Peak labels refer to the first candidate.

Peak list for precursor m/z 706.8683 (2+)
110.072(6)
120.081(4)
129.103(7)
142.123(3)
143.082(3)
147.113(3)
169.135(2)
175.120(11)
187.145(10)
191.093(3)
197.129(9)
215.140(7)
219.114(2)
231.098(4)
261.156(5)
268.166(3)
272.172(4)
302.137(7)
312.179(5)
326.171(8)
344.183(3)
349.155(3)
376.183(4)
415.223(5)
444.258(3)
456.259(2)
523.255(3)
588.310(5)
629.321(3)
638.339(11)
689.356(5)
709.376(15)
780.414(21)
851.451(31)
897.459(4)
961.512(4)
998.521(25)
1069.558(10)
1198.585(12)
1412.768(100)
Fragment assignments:
y1+	175.120
y2+	272.172
y4+	444.258
y6+	638.339
y7+	709.376
y8+	780.414
y9+	851.451
y10+	998.521
y11+	1069.558
b2+	215.140
b3+	344.183
b4+	415.223
b2-H2O+	197.129
b3-H2O+	326.171
a2+	187.145
AA internal	143.082
AF internal	219.114
TE internal	231.098
TEA internal	302.137
H immonium	110.072
F immonium	120.081
Proposed sequence: ITEAFAAAGHTAPR (confidence 99%)
Calculated mass: 1411.7208 Da
Mass error: +0.9 ppm
Intensity explained: 53%
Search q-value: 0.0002
Protein: Galactokinase (galK, A0ABY3ZA23)
Residues: 383-396
Observed mass: 1411.722 Da
Order not shown by the fragments: I1-T2, G9-H10, T11-A12

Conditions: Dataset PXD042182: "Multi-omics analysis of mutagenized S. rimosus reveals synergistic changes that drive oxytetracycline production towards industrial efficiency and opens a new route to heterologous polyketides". Taxonomy: Streptomyces rimosus subsp. rimosus. The proteins had been digested by trypsin. Acquired on Q Exactive HF. Fragments with a clear isotope pattern were recalculated as singly charged ions.